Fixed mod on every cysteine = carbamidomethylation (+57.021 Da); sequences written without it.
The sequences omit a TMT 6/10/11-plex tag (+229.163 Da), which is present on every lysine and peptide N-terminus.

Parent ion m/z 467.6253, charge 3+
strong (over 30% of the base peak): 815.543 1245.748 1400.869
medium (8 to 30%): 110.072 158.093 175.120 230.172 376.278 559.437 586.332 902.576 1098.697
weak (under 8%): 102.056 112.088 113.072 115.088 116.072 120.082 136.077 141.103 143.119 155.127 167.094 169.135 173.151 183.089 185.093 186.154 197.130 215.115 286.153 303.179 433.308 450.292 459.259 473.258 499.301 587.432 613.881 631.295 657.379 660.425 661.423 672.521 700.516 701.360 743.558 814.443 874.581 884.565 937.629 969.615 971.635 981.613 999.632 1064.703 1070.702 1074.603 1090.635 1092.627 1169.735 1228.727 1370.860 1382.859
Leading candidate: KIDSPVAGR
Reliability: near certain, 99%
Calculated monoisotopic mass: 1399.8553 Da
Precursor error: -0.9 ppm
Matched intensity: 63%
Bonds covered: 8 of 8
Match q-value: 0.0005
Species: Cupriavidus necator
Ions assigned:
mz,ion
112.088,immonium R-NH3
158.093,y(1)-NH3
175.120,y(1)
215.115,y(2)-NH3
230.172,whole tag
286.153,y(3)-NH3
303.179,y(3)
499.301,y(5)
559.437,a(1)
586.332,y(6)
587.432,b(1)
613.881,b(8)++
672.521,a(2)
700.516,b(2)
701.360,y(7)
814.443,y(8)
815.543,b(3)
874.581,a(4)
884.565,b(4)-H2O
902.576,b(4)
971.635,a(5)
981.613,b(5)-H2O
999.632,b(5)
1070.702,a(6)
1098.697,b(6)
1169.735,b(7)
1400.869,parent

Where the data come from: Species sampled: Cupriavidus necator H16. Conditions of this sample: strain: H16; material: cells. Digestion of the proteins employed trypsin. The data come from Q Exactive. Note that fragments of known charge are reported as if singly charged.